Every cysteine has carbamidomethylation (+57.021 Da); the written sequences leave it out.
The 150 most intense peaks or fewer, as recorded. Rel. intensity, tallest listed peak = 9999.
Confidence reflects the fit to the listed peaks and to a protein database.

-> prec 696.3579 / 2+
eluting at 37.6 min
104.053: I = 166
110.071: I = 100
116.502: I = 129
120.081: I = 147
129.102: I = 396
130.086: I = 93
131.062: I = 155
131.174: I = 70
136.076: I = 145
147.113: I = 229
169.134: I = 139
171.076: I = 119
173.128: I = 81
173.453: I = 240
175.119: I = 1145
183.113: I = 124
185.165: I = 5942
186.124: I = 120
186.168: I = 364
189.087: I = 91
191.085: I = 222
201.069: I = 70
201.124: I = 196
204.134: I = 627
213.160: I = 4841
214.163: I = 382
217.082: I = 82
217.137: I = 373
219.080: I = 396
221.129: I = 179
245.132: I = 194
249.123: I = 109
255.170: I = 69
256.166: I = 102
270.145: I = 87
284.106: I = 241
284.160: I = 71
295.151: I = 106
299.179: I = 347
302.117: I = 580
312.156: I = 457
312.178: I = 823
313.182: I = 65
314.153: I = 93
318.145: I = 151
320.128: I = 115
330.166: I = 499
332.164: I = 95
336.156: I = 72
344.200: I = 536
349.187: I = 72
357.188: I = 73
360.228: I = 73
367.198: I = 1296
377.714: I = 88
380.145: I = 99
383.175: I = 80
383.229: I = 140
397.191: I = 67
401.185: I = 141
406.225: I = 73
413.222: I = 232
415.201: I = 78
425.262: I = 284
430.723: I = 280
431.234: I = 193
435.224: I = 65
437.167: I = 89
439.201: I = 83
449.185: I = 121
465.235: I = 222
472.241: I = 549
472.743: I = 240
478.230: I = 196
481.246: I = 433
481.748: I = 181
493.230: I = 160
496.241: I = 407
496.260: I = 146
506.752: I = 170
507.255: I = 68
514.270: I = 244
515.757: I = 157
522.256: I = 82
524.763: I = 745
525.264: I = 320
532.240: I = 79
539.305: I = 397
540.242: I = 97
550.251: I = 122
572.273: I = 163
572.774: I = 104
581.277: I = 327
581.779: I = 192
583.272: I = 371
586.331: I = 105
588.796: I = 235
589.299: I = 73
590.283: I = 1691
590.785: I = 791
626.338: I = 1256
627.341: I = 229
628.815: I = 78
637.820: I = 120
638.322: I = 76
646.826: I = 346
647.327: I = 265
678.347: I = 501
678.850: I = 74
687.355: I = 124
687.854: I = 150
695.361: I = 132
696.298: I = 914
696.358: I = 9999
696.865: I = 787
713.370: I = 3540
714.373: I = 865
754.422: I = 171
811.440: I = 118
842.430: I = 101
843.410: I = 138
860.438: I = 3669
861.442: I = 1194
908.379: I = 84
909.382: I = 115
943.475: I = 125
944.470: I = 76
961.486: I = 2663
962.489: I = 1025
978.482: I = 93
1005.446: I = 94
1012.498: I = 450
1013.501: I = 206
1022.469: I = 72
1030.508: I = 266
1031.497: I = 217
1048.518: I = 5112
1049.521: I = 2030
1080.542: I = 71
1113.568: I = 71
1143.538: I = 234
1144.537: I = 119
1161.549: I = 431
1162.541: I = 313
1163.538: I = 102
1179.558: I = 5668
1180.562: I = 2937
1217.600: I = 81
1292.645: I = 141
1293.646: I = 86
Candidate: VIMSTFSSNIHR
Assignment confidence: confident
Theoretical neutral mass: 1390.7027 Da
Precursor mass error: -1.1 ppm
Share of listed intensity explained: 83%
Bonds covered: 11 of 11
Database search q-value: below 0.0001
Protein: Ribonuclease J (rnj, A0AA86DYG5)
Position in protein: 298-309
Precursor neutral mass: 1390.701 Da
Assignments: 175.119: y1 +R | 312.178: y2 +H | 425.262: y3 +I | 539.305: y4 +N | 626.338: y5 +S | 713.370: y6 +S | 357.188: y6(2+) | 860.438: y7 +F | 430.723: y7(2+) | 961.486: y8 +T | 481.246: y8(2+) | 1048.518: y9 +S | 524.763: y9(2+) | 1179.558: y10 +M | 590.283: y10(2+) | 1292.645: y11 +I | 646.826: y11(2+) | 213.160: b2 +VI | 344.200: b3 +M | 431.234: b4 +S | 1080.542: b10 | 1217.600: b11 +H | 295.151: y2-17 | 842.430: y7-18 | 843.410: y7-17 | 943.475: y8-18 | 472.241: y8-18(2+) | 1030.508: y9-18 | 1031.497: y9-17 | 515.757: y9-18(2+) | 1161.549: y10-18 | 581.277: y10-18(2+) | 637.820: y11-18(2+) | 413.222: b4-18 | 514.270: b5-18 | 185.165: a2 | 687.355: precursor-18(2+) | 696.358: precursor(2+) | 171.076: internal ST-18 | 189.087: internal ST | 191.085: internal MS-28 | 201.069: internal MS-18 | 217.137: internal IM-28 | 219.080: internal MS | 221.129: internal TF-28 | 245.132: internal IM | 249.123: internal TF | 302.117: internal MST-18 | 314.153: internal IMS-18 | 318.145: internal STF-18 | 320.128: internal MST | 332.164: internal IMS | 336.156: internal STF | 104.053: imm(M) | 110.071: imm(H) | 120.081: imm(F) | 186.168: a2 isotope | 214.163: b2 isotope | 313.182: y2 isotope | 472.743: y8-18(2+) isotope | 481.748: y8(2+) isotope | 525.264: y9(2+) isotope | 581.779: y10-18(2+) isotope | 590.785: y10(2+) isotope | 627.341: y5 isotope | 638.322: y11-18(2+) isotope | 647.327: y11(2+) isotope | 687.854: precursor-18(2+) isotope | 696.865: precursor(2+) isotope | 714.373: y6 isotope | 861.442: y7 isotope | 962.489: y8 isotope | 1049.521: y9 isotope | 1180.562: y10 isotope | 1293.646: y11 isotope

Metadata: The study's record names Sulfurospirillum multivorans and Sulfurospirillum cavolei NBRC 109482. Recorded for this sample: material: cells; extract: crude extract, short SDS gel cleanup. The digestion used trypsin. The instrument in this experiment was Orbitrap Fusion; ions were fragmented by HCD.